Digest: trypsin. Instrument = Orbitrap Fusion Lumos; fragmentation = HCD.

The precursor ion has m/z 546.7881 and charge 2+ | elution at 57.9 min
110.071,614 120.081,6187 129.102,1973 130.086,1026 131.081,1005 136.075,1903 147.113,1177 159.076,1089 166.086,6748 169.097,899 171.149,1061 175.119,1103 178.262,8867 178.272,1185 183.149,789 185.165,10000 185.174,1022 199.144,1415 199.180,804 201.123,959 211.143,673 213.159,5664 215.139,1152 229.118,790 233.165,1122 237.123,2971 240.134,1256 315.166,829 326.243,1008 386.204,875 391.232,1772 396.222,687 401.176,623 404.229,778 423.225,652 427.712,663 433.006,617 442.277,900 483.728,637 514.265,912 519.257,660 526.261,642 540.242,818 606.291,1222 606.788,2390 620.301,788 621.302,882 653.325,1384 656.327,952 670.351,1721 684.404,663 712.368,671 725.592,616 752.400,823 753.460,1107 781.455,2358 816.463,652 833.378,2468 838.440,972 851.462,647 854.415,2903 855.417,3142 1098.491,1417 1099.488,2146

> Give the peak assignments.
{"120.081": "F immonium", "166.086": "y1", "201.123": "b2", "237.123": "y2", "315.166": "b3", "386.204": "b4", "401.176": "internal-SNAQ", "423.225": "y4", "514.265": "b5", "653.325": "b7-NH3", "670.351": "b7", "752.400": "b8-NH3", "838.440": "b9-H2O"}

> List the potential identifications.
LSNAQGVVSAF (almost certain, 99%)

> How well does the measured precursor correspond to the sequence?
Calculated m/z: 546.7878; error: +0.5 ppm.